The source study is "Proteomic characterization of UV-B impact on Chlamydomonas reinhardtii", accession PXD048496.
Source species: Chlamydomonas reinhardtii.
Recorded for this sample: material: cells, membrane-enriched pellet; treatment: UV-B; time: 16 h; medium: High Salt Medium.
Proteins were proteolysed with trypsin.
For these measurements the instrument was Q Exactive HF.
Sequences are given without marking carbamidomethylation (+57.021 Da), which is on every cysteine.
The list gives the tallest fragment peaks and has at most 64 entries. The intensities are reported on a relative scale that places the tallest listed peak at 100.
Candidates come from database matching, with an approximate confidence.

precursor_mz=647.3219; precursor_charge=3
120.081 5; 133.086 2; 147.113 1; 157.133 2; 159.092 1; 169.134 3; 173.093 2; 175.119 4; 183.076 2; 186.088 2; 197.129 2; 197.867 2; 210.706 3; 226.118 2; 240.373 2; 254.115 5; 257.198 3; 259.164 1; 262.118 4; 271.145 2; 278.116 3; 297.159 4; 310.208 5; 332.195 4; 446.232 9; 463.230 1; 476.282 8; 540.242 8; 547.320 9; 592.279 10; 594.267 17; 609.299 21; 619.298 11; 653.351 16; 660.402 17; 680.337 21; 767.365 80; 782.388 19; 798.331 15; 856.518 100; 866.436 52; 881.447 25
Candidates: {"EAAANTAFNAIVSAYNANK": "probable, 90%"}
Modified residues: none
Chemical formula: C84H130N24O29
Calculated monoisotopic mass: 1938.9436 Da
Matched intensity: 45%
Identified fragments: y7 at 767.365, y8 at 866.436, y5 at 609.299, y6 at 680.337, y5-NH3 at 592.279, y4 at 446.232, b6-H2O at 540.242, imm(F) at 120.081, b3-H2O at 254.115, int(FN) at 262.118, y3 at 332.195, int(YN) at 278.116, b2-H2O at 183.076, int(AN) at 186.088, a2 at 173.093, y1 at 147.113